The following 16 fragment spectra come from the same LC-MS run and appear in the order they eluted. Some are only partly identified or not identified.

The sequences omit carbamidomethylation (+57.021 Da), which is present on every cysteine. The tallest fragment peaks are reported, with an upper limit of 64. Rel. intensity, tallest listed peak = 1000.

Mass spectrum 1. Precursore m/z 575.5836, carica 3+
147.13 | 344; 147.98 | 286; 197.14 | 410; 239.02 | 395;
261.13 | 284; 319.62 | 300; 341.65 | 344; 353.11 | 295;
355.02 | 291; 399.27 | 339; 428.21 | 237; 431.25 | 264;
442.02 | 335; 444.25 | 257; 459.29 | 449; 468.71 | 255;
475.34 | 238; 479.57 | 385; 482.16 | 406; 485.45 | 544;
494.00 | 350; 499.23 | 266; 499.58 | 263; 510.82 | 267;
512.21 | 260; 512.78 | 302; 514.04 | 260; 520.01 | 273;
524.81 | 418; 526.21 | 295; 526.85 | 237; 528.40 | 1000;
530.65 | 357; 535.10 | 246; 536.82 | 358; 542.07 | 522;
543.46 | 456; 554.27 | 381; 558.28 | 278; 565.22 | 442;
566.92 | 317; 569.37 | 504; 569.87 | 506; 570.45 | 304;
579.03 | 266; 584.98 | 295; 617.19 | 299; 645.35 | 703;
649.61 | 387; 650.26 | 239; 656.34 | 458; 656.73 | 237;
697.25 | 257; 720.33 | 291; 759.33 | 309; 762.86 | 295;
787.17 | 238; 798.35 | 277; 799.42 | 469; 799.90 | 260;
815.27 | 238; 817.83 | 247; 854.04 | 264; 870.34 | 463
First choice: no peptide assigned

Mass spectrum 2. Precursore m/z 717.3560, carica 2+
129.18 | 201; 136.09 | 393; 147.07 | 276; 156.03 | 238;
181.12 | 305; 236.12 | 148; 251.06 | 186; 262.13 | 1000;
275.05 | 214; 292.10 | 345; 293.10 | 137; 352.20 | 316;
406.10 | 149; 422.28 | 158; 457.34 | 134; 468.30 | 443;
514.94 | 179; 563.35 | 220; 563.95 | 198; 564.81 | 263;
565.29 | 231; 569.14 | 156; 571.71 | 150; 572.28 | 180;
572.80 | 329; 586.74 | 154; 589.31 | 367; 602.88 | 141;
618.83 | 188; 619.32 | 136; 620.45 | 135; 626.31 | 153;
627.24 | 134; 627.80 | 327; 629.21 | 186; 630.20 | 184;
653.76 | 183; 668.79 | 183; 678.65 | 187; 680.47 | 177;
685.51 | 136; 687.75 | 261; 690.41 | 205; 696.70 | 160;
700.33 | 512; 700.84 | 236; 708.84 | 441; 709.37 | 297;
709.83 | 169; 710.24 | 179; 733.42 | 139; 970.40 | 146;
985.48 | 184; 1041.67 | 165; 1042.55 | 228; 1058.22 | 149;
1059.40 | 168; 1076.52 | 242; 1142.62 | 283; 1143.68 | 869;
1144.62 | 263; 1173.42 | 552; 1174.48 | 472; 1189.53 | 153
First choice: YQTGGGHTGSEIVK
Conf.: 90%
Calculated mass: 1432.6947 Da; Mass error: +1.9 ppm
Peak labels: 147.07 -> y1 | 275.05 -> b2-NH3 | 292.10 -> b2 | 422.28 -> a4 | 733.42 -> y7 | 1041.67 -> y11 | 1142.62 -> y12

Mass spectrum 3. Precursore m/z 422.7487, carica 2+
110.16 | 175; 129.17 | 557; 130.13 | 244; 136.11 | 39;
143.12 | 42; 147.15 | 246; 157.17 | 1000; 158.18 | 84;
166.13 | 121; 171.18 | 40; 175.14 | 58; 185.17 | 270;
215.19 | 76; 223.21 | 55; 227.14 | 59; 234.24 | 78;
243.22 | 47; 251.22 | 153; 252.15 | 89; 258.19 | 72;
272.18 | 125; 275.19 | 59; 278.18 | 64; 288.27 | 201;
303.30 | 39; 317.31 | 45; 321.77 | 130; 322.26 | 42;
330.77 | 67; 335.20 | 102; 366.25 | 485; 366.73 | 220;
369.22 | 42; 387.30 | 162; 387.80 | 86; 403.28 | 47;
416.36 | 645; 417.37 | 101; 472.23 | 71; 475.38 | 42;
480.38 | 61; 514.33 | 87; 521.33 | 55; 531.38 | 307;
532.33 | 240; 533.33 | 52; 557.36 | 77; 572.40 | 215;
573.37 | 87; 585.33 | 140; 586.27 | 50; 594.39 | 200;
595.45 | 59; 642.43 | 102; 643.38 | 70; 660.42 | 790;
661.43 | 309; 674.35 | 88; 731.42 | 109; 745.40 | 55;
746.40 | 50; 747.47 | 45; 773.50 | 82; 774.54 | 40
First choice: ALEDIRK
Conf.: 90%
Calculated mass: 843.4814 Da; Mass error: +1.7 ppm
Peak labels: 129.17 -> y1-H2O | 147.15 -> y1 | 157.17 -> a2 | 185.17 -> b2 | 303.30 -> y2 | 330.77 -> y5++ | 387.30 -> y6++ | 416.36 -> y3 | 417.37 -> y3 iso1 | 514.33 -> y4-NH3 or a5 | 531.38 -> y4 | 642.43 -> y5-H2O | 660.42 -> y5 | 661.43 -> y5 iso1 | 773.50 -> y6 | 774.54 -> y6 iso1

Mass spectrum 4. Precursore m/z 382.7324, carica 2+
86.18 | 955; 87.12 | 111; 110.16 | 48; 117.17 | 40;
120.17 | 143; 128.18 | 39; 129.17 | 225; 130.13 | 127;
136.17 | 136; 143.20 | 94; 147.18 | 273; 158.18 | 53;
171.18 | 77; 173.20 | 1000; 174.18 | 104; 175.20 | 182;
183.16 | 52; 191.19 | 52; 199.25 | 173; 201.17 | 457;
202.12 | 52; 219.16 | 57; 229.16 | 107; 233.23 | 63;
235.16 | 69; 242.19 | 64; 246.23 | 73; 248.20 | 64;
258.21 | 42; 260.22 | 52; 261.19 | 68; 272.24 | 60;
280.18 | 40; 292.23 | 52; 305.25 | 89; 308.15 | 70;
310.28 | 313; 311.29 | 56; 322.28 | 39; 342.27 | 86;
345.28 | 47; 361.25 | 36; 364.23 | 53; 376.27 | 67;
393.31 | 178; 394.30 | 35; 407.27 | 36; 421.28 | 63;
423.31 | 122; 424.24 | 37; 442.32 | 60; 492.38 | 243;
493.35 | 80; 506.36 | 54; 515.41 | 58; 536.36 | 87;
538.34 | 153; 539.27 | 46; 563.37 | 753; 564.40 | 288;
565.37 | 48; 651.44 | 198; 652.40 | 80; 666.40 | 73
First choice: no confident match

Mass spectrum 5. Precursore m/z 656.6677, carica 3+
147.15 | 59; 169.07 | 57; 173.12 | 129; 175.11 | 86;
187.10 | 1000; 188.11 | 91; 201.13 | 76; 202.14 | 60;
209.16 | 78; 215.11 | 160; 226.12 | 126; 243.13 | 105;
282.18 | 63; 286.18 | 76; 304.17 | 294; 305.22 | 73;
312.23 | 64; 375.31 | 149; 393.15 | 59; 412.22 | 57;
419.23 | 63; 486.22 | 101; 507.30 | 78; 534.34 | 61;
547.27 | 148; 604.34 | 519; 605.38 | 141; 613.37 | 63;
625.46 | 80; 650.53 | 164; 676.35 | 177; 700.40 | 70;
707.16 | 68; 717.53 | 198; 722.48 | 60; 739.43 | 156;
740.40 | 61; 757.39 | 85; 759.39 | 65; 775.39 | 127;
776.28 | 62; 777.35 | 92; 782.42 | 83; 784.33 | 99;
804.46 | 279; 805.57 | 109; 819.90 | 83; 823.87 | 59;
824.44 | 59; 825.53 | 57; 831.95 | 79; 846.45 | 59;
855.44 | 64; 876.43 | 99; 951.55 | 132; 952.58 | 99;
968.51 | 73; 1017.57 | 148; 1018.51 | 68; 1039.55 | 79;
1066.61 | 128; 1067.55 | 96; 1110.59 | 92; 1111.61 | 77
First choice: NKPIATNYDFSITQNNK
Conf.: 99%
Calculated mass: 1966.9749 Da; Mass error: +3.3 ppm
Peak labels: 147.15 -> y1 | 215.11 -> a2 | 226.12 -> b2-NH3 | 243.13 -> b2 or y2-H2O | 312.23 -> a3 | 375.31 -> y3 | 486.22 -> y4-NH3 | 507.30 -> b5-NH3 | 604.34 -> y5 | 605.38 -> y5 iso1 | 625.46 -> b6 | 700.40 -> y6-NH3 | 717.53 -> y6 | 722.48 -> b7-NH3 | 739.43 -> b7 | 740.40 -> b7 iso1 | 804.46 -> y7 | 805.57 -> y7 iso1 | 951.55 -> y8 | 952.58 -> y8 iso1 | 1017.57 -> b9 | 1018.51 -> b9 iso1 | 1066.61 -> y9 | 1067.55 -> y9 iso1

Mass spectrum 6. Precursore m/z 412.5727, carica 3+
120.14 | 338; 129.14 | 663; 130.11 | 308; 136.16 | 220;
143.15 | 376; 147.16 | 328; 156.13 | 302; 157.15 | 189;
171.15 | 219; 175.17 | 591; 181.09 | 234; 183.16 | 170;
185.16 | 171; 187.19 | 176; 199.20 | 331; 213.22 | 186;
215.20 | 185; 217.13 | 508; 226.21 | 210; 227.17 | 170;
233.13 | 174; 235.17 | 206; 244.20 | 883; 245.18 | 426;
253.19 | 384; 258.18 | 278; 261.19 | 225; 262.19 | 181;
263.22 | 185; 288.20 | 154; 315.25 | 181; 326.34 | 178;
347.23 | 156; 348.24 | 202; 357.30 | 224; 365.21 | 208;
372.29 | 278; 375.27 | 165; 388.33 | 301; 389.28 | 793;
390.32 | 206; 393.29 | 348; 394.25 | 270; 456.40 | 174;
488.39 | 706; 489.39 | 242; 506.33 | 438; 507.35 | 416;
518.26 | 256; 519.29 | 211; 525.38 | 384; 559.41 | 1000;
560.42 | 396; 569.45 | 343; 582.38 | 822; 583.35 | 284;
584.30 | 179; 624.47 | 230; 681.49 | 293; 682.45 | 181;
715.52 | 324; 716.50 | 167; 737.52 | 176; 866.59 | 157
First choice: AYQKKIDEIK
Conf.: 45%
Not ruled out: LNHFVHLLSR, probability 10%
Another sequence also explains some of the peaks.
Peak labels for the leading candidate: 129.14 -> y1-H2O | 136.16 -> immonium Y | 147.16 -> y1 | 217.13 -> b2-H2O | 235.17 -> b2 | 372.29 -> y3-NH3 | 389.28 -> y3 | 390.32 -> y3 iso1

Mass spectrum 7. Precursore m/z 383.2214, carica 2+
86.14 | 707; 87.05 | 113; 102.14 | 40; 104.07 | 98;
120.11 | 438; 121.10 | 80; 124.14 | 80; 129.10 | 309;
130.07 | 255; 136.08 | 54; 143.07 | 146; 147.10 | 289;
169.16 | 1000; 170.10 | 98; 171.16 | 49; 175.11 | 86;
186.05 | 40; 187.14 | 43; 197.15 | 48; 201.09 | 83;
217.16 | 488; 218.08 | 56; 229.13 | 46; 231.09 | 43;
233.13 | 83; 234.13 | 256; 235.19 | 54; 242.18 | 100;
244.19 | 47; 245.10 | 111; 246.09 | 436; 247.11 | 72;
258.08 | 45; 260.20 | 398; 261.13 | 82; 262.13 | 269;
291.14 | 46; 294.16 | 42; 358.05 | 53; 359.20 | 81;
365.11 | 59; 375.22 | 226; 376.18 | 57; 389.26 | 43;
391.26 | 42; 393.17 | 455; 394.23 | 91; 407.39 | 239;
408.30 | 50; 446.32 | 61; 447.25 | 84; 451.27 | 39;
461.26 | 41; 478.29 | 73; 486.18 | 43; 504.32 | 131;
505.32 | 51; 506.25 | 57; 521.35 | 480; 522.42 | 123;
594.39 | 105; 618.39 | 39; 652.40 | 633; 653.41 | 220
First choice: no peptide assigned

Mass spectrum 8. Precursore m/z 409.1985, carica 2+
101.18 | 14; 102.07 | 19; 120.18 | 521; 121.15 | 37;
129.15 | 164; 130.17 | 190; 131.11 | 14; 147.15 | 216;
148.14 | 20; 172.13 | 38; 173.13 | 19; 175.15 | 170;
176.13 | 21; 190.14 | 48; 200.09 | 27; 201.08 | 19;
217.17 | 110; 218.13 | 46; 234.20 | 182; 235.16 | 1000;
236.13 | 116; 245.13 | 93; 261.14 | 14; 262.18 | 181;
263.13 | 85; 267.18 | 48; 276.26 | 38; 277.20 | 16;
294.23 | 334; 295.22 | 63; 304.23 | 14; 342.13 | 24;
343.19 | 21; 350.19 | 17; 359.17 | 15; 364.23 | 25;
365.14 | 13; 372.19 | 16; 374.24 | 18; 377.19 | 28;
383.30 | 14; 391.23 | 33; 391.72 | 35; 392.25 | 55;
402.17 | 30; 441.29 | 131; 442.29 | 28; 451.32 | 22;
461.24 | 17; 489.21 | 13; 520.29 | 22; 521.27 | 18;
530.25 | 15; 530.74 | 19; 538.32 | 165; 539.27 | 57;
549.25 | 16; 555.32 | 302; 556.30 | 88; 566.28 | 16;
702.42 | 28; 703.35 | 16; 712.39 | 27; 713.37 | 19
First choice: unknown

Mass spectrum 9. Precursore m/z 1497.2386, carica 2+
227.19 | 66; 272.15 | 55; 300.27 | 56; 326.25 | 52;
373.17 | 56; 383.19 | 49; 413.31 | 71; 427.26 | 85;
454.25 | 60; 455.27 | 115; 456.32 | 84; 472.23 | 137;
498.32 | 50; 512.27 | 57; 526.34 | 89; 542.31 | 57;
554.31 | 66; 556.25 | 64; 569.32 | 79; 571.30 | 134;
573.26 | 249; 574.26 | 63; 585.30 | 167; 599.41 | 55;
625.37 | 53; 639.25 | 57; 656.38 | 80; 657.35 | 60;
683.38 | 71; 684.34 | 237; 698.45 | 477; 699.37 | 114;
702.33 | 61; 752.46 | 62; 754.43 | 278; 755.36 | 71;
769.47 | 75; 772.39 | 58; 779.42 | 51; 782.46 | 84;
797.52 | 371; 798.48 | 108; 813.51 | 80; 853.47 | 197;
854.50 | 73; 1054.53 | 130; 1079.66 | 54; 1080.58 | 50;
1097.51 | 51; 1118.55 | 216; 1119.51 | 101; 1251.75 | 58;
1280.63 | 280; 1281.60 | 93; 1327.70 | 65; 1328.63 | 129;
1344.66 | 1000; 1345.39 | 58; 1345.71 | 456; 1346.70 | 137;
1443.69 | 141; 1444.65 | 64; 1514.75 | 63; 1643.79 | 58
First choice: IIVGDAEVPEEVVEAVPEPM[Oxidation]ATEPAEEK
Conf.: 99%
Calculated mass: 2992.4475 Da; Mass error: +5.1 ppm
Peak labels: 227.19 -> b2 | 326.25 -> b3 | 383.19 -> b4 | 498.32 -> b5 | 556.25 -> y5-NH3 | 569.32 -> b6 | 573.26 -> y5 | 574.26 -> y5 iso1 | 684.34 -> y6-H2O | 698.45 -> b7 | 699.37 -> b7 iso1 | 702.33 -> y6 | 769.47 -> a8 | 779.42 -> b8-H2O | 797.52 -> b8 | 798.48 -> b8 iso1 | 813.51 -> y15-H2O++ | 1118.55 -> y10 | 1119.51 -> y10 iso1 | 1251.75 -> b12 | 1327.70 -> y12-NH3 | 1344.66 -> y12 | 1443.69 -> y13 | 1444.65 -> y13 iso1 | 1514.75 -> y14 | 1643.79 -> y15

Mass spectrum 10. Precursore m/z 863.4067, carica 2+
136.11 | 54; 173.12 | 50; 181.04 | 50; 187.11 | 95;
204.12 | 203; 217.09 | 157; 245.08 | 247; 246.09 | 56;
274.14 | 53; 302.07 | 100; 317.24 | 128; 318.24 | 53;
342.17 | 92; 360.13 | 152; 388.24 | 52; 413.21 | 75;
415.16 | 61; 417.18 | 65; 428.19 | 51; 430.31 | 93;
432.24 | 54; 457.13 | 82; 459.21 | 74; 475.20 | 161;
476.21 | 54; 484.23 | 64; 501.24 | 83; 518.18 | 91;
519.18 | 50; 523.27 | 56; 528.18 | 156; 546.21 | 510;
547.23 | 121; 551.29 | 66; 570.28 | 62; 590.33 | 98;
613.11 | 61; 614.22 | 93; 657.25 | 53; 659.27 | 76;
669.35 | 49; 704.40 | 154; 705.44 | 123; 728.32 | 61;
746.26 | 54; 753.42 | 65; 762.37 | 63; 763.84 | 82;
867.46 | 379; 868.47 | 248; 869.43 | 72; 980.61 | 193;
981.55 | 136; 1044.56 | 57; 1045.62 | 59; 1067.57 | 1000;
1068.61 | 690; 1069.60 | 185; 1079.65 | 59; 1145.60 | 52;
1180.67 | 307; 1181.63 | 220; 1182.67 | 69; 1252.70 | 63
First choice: DEDDAISLYNCLLGK
Conf.: 99%
Calculated mass: 1724.7927 Da; Mass error: +3.6 ppm
Peak labels: 136.11 -> immonium Y | 187.11 -> y2-NH3 | 204.12 -> y2 | 217.09 -> a2 | 245.08 -> b2 | 317.24 -> y3 | 342.17 -> b3-H2O | 360.13 -> b3 | 413.21 -> y4-NH3 | 430.31 -> y4 | 457.13 -> b4-H2O | 475.20 -> b4 | 476.21 -> b4 iso1 | 518.18 -> a5 | 528.18 -> b5-H2O | 546.21 -> b5 | 547.23 -> b5 iso1 | 590.33 -> y5 | 659.27 -> b6 | 704.40 -> y6 | 728.32 -> b7-H2O | 746.26 -> b7 | 867.46 -> y7 | 868.47 -> y7 iso1 | 980.61 -> y8 | 981.55 -> y8 iso1 | 1067.57 -> y9 | 1068.61 -> y9 iso1 | 1180.67 -> y10 | 1181.63 -> y10 iso1

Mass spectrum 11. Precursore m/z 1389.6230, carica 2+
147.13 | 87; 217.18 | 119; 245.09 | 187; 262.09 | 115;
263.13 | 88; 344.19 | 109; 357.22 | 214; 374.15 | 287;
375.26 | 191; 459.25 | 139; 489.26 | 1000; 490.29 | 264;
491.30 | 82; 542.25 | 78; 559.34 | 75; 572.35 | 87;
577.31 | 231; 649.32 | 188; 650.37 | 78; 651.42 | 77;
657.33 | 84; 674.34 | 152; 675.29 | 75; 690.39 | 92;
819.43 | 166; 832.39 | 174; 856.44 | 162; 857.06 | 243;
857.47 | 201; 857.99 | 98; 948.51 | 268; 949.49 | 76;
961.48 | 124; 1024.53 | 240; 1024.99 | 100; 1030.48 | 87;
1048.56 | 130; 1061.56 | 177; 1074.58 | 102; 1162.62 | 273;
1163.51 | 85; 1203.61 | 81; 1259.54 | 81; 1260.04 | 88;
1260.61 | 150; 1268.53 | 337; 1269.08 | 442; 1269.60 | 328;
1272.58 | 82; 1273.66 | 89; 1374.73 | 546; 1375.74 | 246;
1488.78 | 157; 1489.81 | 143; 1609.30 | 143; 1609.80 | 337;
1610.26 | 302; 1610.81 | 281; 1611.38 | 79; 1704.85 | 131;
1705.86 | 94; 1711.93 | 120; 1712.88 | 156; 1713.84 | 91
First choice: ELPFEDPMDSENPDTIEELSDIDK
Conf.: 99%
Calculated mass: 2777.2113 Da; Mass error: +7.2 ppm
Peak labels: 147.13 -> y1 | 245.09 -> y2-NH3 | 262.09 -> y2 | 357.22 -> y3-H2O | 375.26 -> y3 | 459.25 -> a4 | 490.29 -> y4 | 491.30 -> y4 iso1 | 559.34 -> y5-H2O | 577.31 -> y5 | 690.39 -> y6 | 819.43 -> y7 | 948.51 -> y8 | 949.49 -> y8 iso1 | 1024.53 -> y18++ | 1061.56 -> y9 | 1074.58 -> b9 | 1162.62 -> y10 | 1163.51 -> y10 iso1 | 1259.54 -> y11-H2O or y22-H2O++ | 1260.61 -> y11-NH3 | 1268.53 -> y22++ | 1272.58 -> b11-H2O | 1374.73 -> y12 | 1375.74 -> y12 iso1 | 1488.78 -> y13 | 1489.81 -> y13 iso1 | 1704.85 -> y15 | 1705.86 -> y15 iso1

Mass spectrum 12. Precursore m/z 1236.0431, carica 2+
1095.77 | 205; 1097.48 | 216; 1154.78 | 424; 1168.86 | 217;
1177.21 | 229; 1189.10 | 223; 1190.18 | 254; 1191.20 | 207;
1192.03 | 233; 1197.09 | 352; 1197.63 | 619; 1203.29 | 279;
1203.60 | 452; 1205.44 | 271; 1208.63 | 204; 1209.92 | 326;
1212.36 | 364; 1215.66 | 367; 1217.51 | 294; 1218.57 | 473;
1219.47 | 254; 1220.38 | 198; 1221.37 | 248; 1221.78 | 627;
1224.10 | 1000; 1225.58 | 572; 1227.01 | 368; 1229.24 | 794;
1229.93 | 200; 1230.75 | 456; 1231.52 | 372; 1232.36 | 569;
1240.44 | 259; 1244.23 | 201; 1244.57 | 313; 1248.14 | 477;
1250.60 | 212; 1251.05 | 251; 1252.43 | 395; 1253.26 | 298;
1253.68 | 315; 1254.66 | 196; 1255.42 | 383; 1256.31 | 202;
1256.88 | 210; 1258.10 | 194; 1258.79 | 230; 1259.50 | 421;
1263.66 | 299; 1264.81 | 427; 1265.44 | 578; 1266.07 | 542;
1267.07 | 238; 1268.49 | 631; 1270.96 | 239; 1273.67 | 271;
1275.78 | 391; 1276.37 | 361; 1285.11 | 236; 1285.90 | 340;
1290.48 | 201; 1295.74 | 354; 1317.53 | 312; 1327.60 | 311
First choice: LGNLDAFMDDHCNAMIEYLTQ
Conf.: 60%
Peak labels: 1227.01 -> precursor-H2O++

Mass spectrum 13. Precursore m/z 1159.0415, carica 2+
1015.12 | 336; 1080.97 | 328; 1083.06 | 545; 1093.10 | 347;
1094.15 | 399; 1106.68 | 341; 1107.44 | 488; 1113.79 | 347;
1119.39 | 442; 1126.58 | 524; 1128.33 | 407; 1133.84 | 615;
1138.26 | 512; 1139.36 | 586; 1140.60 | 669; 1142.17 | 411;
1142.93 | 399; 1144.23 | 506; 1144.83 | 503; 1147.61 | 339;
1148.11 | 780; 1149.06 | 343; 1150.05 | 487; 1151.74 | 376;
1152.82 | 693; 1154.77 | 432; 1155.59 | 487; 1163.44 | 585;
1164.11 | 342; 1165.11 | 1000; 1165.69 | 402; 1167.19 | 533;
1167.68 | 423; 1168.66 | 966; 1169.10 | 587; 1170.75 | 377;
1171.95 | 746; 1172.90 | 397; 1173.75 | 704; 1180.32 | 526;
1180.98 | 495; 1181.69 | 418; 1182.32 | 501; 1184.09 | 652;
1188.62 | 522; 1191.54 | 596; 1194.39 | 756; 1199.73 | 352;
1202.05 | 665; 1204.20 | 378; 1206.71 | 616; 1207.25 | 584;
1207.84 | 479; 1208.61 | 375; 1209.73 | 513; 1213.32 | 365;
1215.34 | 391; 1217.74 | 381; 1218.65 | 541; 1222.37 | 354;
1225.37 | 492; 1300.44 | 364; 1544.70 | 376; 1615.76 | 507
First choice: IFAGVDVADETAMNEMFDTLK
Conf.: 90%
Calculated mass: 2316.0654 Da; Mass error: +1.3 ppm
Peak labels: 1128.33 -> y9 | 1150.05 -> precursor-H2O++ | 1199.73 -> y10 | 1300.44 -> y11 | 1544.70 -> y13 | 1615.76 -> y14

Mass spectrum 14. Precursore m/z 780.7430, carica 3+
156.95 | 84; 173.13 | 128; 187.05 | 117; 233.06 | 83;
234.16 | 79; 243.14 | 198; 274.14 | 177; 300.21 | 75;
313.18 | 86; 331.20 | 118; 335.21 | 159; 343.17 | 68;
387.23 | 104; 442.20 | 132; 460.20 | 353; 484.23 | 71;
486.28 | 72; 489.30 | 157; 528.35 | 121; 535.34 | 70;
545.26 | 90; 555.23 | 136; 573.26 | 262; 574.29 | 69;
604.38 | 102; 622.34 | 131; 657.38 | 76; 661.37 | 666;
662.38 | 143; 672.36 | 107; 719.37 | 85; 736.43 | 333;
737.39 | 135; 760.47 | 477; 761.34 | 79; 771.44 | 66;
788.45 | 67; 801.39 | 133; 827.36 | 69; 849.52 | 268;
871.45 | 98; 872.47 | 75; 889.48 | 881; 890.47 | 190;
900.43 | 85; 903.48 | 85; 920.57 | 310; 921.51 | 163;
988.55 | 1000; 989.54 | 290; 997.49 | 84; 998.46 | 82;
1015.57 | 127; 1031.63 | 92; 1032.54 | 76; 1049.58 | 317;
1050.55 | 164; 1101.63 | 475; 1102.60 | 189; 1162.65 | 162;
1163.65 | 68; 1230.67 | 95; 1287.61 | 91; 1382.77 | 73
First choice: SLNQTMIGLGYLEALNSSLTSK
Conf.: 99%
Calculated mass: 2339.2043 Da; Mass error: +1.2 ppm
Peak labels: 173.13 -> a2 | 335.21 -> y3 | 535.34 -> y5 | 604.38 -> y6-H2O | 622.34 -> y6 | 657.38 -> b6-H2O | 719.37 -> y7-NH3 | 736.43 -> y7 | 737.39 -> y7 iso1 | 760.47 -> a7 | 771.44 -> b7-NH3 | 788.45 -> b7 | 827.36 -> b8-H2O | 849.52 -> y8 | 903.48 -> b17++ or y9-NH3 | 920.57 -> y9 | 921.51 -> y9 iso1 | 997.49 -> b10-H2O | 1015.57 -> b10 | 1031.63 -> y10-H2O | 1049.58 -> y10 | 1050.55 -> y10 iso1 | 1162.65 -> y11 | 1163.65 -> y11 iso1 | 1382.77 -> y13

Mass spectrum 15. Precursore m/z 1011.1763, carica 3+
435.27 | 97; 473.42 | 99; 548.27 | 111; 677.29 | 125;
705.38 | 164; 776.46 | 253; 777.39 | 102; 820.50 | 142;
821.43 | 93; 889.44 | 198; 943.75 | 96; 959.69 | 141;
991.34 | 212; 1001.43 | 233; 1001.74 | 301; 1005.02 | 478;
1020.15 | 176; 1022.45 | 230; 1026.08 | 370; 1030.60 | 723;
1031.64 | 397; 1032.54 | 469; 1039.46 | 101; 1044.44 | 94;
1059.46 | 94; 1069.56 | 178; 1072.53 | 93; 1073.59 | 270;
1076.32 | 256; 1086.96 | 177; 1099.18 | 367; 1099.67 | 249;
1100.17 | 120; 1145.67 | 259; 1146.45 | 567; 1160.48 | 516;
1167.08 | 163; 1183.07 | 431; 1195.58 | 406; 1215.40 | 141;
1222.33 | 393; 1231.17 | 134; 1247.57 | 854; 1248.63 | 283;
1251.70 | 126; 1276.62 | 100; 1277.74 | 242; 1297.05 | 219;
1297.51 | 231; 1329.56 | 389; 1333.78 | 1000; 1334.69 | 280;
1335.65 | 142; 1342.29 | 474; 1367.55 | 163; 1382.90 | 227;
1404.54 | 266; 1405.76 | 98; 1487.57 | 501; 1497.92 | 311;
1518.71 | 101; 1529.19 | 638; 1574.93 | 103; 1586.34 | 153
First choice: YAEALEVIPLTIAENAGMDPIDTMANLR
Conf.: 99%
Calculated mass: 3030.5042 Da; Mass error: +0.9 ppm
Peak labels: 435.27 -> b4 | 473.42 -> y4 | 548.27 -> b5 | 677.29 -> b6 | 705.38 -> y6 | 776.46 -> b7 | 777.39 -> b7 iso1 | 820.50 -> y7 | 821.43 -> y7 iso1 | 889.44 -> b8 | 1001.74 -> b19++ | 1030.60 -> y9 | 1031.64 -> y9 iso1 | 1072.53 -> y20++ | 1099.67 -> b10 | 1145.67 -> y10 | 1276.62 -> y11 | 1333.78 -> y12 | 1404.54 -> y13 | 1518.71 -> y14

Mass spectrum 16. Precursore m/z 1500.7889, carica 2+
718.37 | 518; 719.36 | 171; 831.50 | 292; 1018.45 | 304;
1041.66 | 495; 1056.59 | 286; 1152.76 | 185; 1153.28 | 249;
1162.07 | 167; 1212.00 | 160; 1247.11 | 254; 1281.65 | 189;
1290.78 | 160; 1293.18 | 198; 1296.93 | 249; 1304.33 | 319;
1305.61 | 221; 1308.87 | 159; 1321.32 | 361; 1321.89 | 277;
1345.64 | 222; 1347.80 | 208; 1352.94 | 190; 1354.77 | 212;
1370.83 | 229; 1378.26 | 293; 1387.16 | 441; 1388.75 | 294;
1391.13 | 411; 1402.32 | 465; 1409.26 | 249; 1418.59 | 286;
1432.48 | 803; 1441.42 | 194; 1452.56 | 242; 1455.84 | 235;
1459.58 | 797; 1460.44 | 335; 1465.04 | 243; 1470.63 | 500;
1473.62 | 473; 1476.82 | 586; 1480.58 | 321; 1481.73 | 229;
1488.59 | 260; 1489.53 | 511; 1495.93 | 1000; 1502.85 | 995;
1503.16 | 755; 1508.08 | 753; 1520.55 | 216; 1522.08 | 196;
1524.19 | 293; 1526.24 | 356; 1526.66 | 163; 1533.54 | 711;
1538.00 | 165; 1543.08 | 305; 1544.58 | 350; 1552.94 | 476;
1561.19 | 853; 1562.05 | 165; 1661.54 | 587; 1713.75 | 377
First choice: FADALEAIPLTLSENAGMDPIDTLTLLR
Conf.: 60%
Peak labels: 718.37 -> b7 | 719.36 -> b7 iso1 | 831.50 -> y7 or b8 | 1041.66 -> y9 or b10 | 1713.75 -> b17

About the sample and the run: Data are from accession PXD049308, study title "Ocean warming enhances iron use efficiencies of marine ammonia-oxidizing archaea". This one is from Nitrosopumilus maritimus SCM1. Recorded for this sample: strain: SCM1; material: whole cells; medium: trace metal clean medium with 1 mM ammonia. Protein digestion was performed with trypsin. What were the spectra measured on? Orbitrap Fusion. Fragment tolerance: 0.5 m/z.